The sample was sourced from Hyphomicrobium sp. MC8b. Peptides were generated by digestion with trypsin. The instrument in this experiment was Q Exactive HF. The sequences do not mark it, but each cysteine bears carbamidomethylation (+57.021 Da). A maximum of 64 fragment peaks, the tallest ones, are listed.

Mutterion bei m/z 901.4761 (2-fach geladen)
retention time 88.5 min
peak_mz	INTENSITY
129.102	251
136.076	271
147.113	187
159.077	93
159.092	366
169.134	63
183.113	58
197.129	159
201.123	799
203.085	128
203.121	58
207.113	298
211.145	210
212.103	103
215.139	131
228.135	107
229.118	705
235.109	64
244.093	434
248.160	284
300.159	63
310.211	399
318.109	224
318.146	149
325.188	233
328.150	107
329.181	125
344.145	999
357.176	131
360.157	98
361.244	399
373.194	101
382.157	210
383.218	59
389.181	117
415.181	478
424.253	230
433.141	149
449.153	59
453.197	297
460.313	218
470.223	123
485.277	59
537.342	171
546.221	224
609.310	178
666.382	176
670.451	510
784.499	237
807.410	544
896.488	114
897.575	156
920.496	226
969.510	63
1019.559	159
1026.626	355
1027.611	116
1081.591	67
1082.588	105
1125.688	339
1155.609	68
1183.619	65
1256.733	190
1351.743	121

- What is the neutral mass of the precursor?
  The expression (m/z − 1.00728) × 2 evaluates to 1800.938 Da.

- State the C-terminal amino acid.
  Lysine, i.e. K.

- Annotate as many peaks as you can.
  147.113 (y1 +K), 248.160 (y2 +T), 361.244 (y3 +I), 460.313 (y4 +V), 670.451 (y6 +PL), 784.499 (y7 +N), 897.575 (y8 +I), 1026.626 (y9 +E), 1125.688 (y10 +V), 1256.733 (y11 +M), 229.118 (b2 +DL), 344.145 (b3 +D), 415.181 (b4 +A), 546.221 (b5 +M), 129.102 (y1-H2O), 201.123 (a2), 197.129 (IT-H2O internal), 203.085 (AM internal), 211.145 (PL internal), 212.103 (NP internal), 215.139 (IT internal), 228.135 (IN internal), 310.211 (PLV internal), 318.109 (DAM internal), 325.188 (INP internal), 357.176 (EIN internal), 360.157 (MVE internal), 424.253 (NPLV internal), 449.153 (DAMM internal)

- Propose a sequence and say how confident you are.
  1. DLDAMMVEINPLVITK (99%)

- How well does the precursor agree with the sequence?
  Theoretical m/z 901.4755; mass error +0.6 ppm.

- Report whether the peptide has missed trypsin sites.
  It has none.